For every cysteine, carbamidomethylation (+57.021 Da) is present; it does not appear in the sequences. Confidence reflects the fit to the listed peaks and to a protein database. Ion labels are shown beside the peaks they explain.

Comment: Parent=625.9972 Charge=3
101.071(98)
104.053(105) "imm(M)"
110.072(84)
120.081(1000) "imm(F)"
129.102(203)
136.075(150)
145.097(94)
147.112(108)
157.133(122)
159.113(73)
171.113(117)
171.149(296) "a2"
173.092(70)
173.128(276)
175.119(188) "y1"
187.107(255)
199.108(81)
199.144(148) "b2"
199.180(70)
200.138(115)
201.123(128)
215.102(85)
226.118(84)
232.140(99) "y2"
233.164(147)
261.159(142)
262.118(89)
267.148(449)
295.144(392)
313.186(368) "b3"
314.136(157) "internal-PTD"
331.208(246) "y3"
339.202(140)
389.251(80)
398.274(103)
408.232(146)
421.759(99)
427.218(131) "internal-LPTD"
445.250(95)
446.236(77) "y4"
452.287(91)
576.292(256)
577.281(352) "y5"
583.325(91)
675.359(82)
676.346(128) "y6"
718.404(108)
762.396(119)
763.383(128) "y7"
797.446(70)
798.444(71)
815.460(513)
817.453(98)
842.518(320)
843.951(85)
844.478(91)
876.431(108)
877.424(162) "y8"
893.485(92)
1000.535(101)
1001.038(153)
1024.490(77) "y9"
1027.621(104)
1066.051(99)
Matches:
* VVNLPTDLFNSVMN(deam)VGR | likely
* VVNLPTDLFNSVMNVGR selected as M+1 | long shot
* VVNLPTDLFN(deam)SVMNVGR | long shot
Neutral mass: 1874.970 Da

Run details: The specimen is from Homo sapiens. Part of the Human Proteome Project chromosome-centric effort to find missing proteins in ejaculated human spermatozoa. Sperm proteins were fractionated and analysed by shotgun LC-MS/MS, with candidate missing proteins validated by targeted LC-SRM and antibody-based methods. Conditions of this sample: material: ejaculated spermatozoa. Enzyme used for proteolysis: trypsin. Fragmentation technique: HCD.